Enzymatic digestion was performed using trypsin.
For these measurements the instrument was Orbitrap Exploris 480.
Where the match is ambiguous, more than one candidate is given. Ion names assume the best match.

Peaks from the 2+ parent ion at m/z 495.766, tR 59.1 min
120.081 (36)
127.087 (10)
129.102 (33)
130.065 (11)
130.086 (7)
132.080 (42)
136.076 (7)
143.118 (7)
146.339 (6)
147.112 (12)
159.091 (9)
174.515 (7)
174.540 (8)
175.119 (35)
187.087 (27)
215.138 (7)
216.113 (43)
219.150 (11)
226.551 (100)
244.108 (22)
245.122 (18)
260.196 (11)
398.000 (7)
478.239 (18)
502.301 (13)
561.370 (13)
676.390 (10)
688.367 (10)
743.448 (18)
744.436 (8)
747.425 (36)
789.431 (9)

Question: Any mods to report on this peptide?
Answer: No, nothing to report.

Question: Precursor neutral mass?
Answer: Result 989.517 Da; calc: (m/z − 1.00728) × 2.

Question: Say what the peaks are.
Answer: 147.11 -> y1+, 260.20 -> y2+, 561.37 -> y5+, 676.39 -> y6+, 747.43 -> y7+, 244.11 -> b2+, 129.10 -> y1-H2O+, 130.09 -> y1-NH3+, 216.11 -> a2+, 159.09 -> immonium W

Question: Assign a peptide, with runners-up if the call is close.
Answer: GWADTSLLK
Assignment confidence: 0.99

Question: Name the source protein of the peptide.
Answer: FAD-binding domain-containing protein (FOMPIDRAFT_1159493, S8ED85, Fomitopsis schrenkii), residues 355 to 363.

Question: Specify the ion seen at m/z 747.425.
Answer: m/z 747.425 represents y7+, namely the last 7 residues (ADTSLLK), charge 1+.